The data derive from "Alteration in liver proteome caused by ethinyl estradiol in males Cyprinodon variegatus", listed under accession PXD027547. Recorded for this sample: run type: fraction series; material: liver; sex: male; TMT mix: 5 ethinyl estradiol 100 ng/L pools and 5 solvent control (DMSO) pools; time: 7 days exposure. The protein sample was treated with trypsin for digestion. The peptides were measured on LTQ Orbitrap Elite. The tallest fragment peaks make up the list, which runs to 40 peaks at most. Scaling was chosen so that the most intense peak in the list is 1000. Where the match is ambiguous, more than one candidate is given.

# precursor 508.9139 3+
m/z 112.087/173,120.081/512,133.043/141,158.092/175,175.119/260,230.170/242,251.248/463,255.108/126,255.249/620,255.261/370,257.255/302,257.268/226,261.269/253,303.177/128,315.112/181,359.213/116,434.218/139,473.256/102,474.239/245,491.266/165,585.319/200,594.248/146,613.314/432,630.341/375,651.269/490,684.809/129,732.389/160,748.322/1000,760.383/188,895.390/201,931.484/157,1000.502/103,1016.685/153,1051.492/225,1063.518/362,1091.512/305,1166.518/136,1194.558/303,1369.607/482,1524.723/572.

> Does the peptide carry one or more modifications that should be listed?
Yes, namely a TMT 6/10/11-plex tag on the N-terminus and carbamidomethylation on C7.

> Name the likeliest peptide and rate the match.
(+229.16)-EDRFPGC(+57.02)MAGR
How sure: 99%
Other possibilities: none found

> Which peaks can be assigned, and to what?
Imm-R-NH3 (112.087), Imm-F (120.081), Imm-C(cam) (133.043), y1-NH3 (158.092), y1 (175.119), cleaved tag (230.170), y3 (303.177), int(PGC(+57.02)) (315.112), b1 (359.213), y4 (434.218), b2 (474.239), y5 (594.248), b3-NH3 (613.314), b3 (630.341), y6 (651.269), y7 (748.322), b4-NH3 (760.383), y8 (895.390), b6 (931.484), y9 (1051.492), a7 (1063.518), b7 (1091.512), y10 (1166.518), precursor (1524.723)

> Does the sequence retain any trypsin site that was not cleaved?
Missed sites: 1, after R3.

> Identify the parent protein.
phosphoenolpyruvate carboxykinase (GTP) (A0A3Q2FEZ2), residues 135 to 145.

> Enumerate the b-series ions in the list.
b1, b2, b3, b6 and b7.

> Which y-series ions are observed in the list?
y1, y3, y4, y5, y6, y7, y8, y9 and y10.